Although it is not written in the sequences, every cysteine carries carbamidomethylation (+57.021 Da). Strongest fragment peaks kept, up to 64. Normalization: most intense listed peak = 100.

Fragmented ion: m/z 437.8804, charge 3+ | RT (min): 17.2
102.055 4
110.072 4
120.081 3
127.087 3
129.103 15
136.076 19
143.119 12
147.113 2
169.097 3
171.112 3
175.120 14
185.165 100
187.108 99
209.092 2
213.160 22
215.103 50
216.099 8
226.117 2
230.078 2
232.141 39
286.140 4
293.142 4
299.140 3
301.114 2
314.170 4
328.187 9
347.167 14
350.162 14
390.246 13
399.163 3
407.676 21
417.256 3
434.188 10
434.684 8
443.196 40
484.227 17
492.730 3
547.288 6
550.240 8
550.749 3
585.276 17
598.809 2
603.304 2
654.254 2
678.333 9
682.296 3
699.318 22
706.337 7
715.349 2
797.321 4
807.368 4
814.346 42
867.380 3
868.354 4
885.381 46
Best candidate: LVDVAN(+0.98)NTHDGR
Confidence: 99%
Share of listed intensity explained: 86% | Bonds covered: 10 of 11 | Order not fixed by the main ion series: L1-V2
Marked peaks: 175.120 (y1+), 232.141 (y2+), 347.167 (y3+), 484.227 (y4+), 585.276 (y5+), 293.142 (y5++), 699.318 (y6+), 350.162 (y6++), 814.346 (y7+), 407.676 (y7++), 885.381 (y8+), 443.196 (y8++), 492.730 (y9++), 550.240 (y10++), 213.160 (b2+), 328.187 (b3+), 682.296 (y6-NH3+), 797.321 (y7-NH3+), 399.163 (y7-NH3++), 867.380 (y8-H2O+), 868.354 (y8-NH3+), 434.188 (y8-H2O++), 434.684 (y8-NH3++), 185.165 (a2+), 143.119 (internal VA-CO), 171.112 (internal VA), 187.108 (internal VD-CO), 215.103 (internal VD), 216.099 (internal NT), 230.078 (internal N(+0.98)N), 286.140 (internal DVA), 301.114 (internal AN(+0.98)N), 314.170 (internal VDV), 110.072 (imm. H)

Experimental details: Experimental condition: organism: biofilm bacterial community (Sphingomonas, Caulobacter, Acidovorax); material: biofilm scraped from pool wall; setting: storage pool for radioactive materials in a nuclear facility. Digestion protease: trypsin. The experiment used Q Exactive HF as its mass spectrometer.